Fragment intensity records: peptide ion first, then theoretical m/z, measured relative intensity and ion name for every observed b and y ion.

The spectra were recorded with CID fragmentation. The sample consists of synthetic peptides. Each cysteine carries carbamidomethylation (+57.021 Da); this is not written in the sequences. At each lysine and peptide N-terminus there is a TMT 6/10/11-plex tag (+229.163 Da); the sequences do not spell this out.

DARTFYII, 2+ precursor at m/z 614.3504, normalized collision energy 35
add_peak(245.186, 3) y2
add_peak(337.195, 4) b4^2
add_peak(345.197, 29) b1
add_peak(410.729, 12) b5^2
add_peak(416.234, 2) b2
add_peak(492.261, 89) b6^2
add_peak(548.803, 100) b7^2
add_peak(555.318, 2) y4
add_peak(572.335, 3) b3
add_peak(656.365, 7) y5
add_peak(812.466, 1) y6
add_peak(820.451, 3) b5
add_peak(883.504, 44) y7
add_peak(983.515, 13) b6
add_peak(1096.599, 4) b7

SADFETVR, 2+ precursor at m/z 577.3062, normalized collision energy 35
add_peak(175.119, 7) y1
add_peak(274.187, 2) y2
add_peak(317.202, 4) b1
add_peak(375.235, 23) y3
add_peak(388.239, 3) b2
add_peak(503.266, 100) b3
add_peak(504.278, 26) y4
add_peak(650.335, 8) b4
add_peak(651.346, 89) y5
add_peak(766.373, 4) y6
add_peak(779.377, 33) b5
add_peak(837.410, 7) y7
add_peak(880.425, 17) b6
add_peak(979.493, 12) b7

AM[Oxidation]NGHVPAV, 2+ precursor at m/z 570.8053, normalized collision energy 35
add_peak(189.123, 1) y2
add_peak(286.176, 48) y3
add_peak(378.687, 19) b5^2
add_peak(385.245, 4) y4
add_peak(428.221, 28) b6^2
add_peak(476.747, 3) b7^2
add_peak(512.266, 21) b8^2
add_peak(756.366, 8) b5
add_peak(855.434, 100) b6

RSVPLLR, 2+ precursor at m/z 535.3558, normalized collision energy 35
add_peak(175.119, 45) y1
add_peak(288.203, 4) y2
add_peak(335.216, 5) b4^2
add_peak(342.724, 2) y6^2
add_peak(386.271, 29) b1
add_peak(391.758, 22) b5^2
add_peak(401.287, 3) y3
add_peak(448.300, 46) b6^2
add_peak(473.303, 9) b2
add_peak(498.340, 18) y4
add_peak(572.372, 15) b3
add_peak(597.408, 15) y5
add_peak(669.424, 2) b4
add_peak(684.440, 61) y6
add_peak(782.509, 20) b5
add_peak(895.593, 100) b6

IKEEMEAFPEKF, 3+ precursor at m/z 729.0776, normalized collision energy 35
add_peak(343.254, 2) b1
add_peak(350.760, 2) b2^2
add_peak(375.223, 8) y4^2
add_peak(415.281, 8) b3^2
add_peak(448.758, 4) y5^2
add_peak(479.802, 20) b4^2
add_peak(523.344, 17) y2
add_peak(545.323, 15) b5^2
add_peak(609.844, 54) b6^2
add_peak(645.362, 92) b7^2
add_peak(652.387, 8) y3
add_peak(700.512, 3) b2
add_peak(718.897, 47) b8^2
add_peak(749.440, 100) y4
add_peak(767.423, 2) b9^2
add_peak(831.944, 6) b10^2
add_peak(896.508, 20) y5
add_peak(921.989, 7) y11^2
add_peak(958.597, 1) b4
add_peak(967.545, 14) y6
add_peak(1089.638, 1) b5
add_peak(1096.588, 4) y7
add_peak(1218.680, 3) b6
add_peak(1227.628, 5) y8
add_peak(1289.718, 5) b7
add_peak(1356.671, 2) y9
add_peak(1436.786, 9) b8

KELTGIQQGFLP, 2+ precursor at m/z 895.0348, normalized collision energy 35
add_peak(614.887, 3) b7^2
add_peak(678.916, 7) b8^2
add_peak(707.427, 10) b9^2
add_peak(780.961, 45) b10^2
add_peak(829.555, 3) b3
add_peak(837.503, 100) b11^2
add_peak(930.602, 1) b4
add_peak(1100.708, 3) b6
add_peak(1228.767, 3) b7

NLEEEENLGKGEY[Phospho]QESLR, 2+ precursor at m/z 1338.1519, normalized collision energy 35
add_peak(375.235, 1) y3
add_peak(457.297, 14) b2
add_peak(504.278, 5) y4
add_peak(586.340, 50) b3
add_peak(632.336, 8) y5
add_peak(709.848, 2) y9^2
add_peak(715.382, 50) b4
add_peak(738.358, 2) y10^2
add_peak(807.941, 2) b10^2
add_peak(844.425, 68) b5
add_peak(851.922, 3) y12^2
add_peak(875.366, 35) y6
add_peak(900.973, 5) b12^2
add_peak(916.443, 2) y13^2
add_peak(973.468, 80) b6
add_peak(1004.408, 8) y7
add_peak(1022.487, 3) b13^2
add_peak(1045.486, 6) y15^2
add_peak(1061.430, 100) y8
add_peak(1086.517, 3) b14^2
add_peak(1087.510, 73) b7
add_peak(1110.007, 6) y16^2
add_peak(1151.038, 5) b15^2
add_peak(1166.549, 26) y17^2
add_peak(1194.554, 13) b16^2
add_peak(1200.595, 66) b8
add_peak(1251.096, 33) b17^2
add_peak(1257.616, 42) b9
add_peak(1418.688, 21) y9
add_peak(1475.709, 58) y10
add_peak(1588.793, 29) y11
add_peak(1614.874, 88) b10
add_peak(1671.895, 17) b11
add_peak(1702.836, 37) y12
add_peak(1800.938, 42) b12
add_peak(1831.879, 11) y13
add_peak(1960.922, 7) y14

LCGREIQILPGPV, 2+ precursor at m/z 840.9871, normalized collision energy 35
add_peak(272.160, 4) y3
add_peak(343.254, 5) b1
add_peak(369.213, 30) y4
add_peak(479.771, 1) b6^2
add_peak(482.297, 9) y5
add_peak(503.285, 1) b2
add_peak(543.800, 25) b7^2
add_peak(560.306, 1) b3
add_peak(600.342, 34) b8^2
add_peak(656.884, 89) b9^2
add_peak(705.410, 10) b10^2
add_peak(716.407, 3) b4
add_peak(733.921, 31) b11^2
add_peak(782.448, 5) b12^2
add_peak(845.450, 2) b5
add_peak(958.534, 6) b6
add_peak(1086.593, 9) b7
add_peak(1121.668, 1) y10
add_peak(1178.689, 2) y11
add_peak(1199.677, 23) b8
add_peak(1312.761, 100) b9
add_peak(1338.720, 7) y12
add_peak(1466.835, 5) b11

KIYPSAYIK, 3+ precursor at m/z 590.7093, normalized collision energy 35
add_peak(294.218, 21) b1^2
add_peak(350.760, 43) b2^2
add_peak(376.276, 27) y1
add_peak(432.291, 100) b3^2
add_peak(454.276, 7) y6^2
add_peak(480.818, 7) b4^2
add_peak(489.360, 24) y2
add_peak(524.334, 22) b5^2
add_peak(535.808, 4) y7^2
add_peak(559.852, 27) b6^2
add_peak(641.384, 38) b7^2
add_peak(652.423, 24) y3
add_peak(697.926, 15) b8^2
add_peak(700.512, 7) b2
add_peak(723.460, 15) y4
add_peak(810.492, 12) y5
add_peak(863.576, 13) b3
add_peak(907.545, 63) y6
add_peak(1070.608, 6) y7
add_peak(1118.697, 2) b6
add_peak(1183.692, 2) y8
add_peak(1281.761, 2) b7

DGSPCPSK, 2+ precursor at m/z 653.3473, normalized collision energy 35
add_peak(345.197, 42) b1
add_peak(360.699, 2) y4^2
add_peak(376.276, 15) y1
add_peak(402.219, 15) b2
add_peak(409.226, 3) y5^2
add_peak(463.308, 4) y2
add_peak(481.252, 5) y7^2
add_peak(489.251, 79) b3
add_peak(560.361, 63) y3
add_peak(586.303, 4) b4
add_peak(720.391, 10) y4
add_peak(746.334, 33) b5
add_peak(817.444, 100) y5
add_peak(843.387, 2) b6
add_peak(904.476, 11) y6
add_peak(930.419, 10) b7
add_peak(961.497, 58) y7

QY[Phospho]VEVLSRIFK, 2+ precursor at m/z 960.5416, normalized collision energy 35
add_peak(358.229, 12) b1
add_peak(376.276, 69) y1
add_peak(523.344, 31) y2
add_peak(546.361, 3) y7^2
add_peak(601.258, 16) b2
add_peak(610.882, 6) y8^2
add_peak(636.428, 21) y3
add_peak(642.831, 10) b8^2
add_peak(660.416, 5) y9^2
add_peak(699.373, 26) b9^2
add_peak(700.327, 26) b3
add_peak(772.907, 16) b10^2
add_peak(781.931, 14) y10^2
add_peak(792.529, 17) y4
add_peak(829.369, 59) b4
add_peak(879.561, 58) y5
add_peak(928.438, 100) b5
add_peak(992.645, 54) y6
add_peak(1041.522, 31) b6
add_peak(1091.714, 41) y7
add_peak(1128.554, 7) b7
add_peak(1220.756, 19) y8
add_peak(1284.655, 16) b8
add_peak(1319.825, 18) y9
add_peak(1397.739, 19) b9
add_peak(1544.807, 30) b10
add_peak(1562.854, 14) y10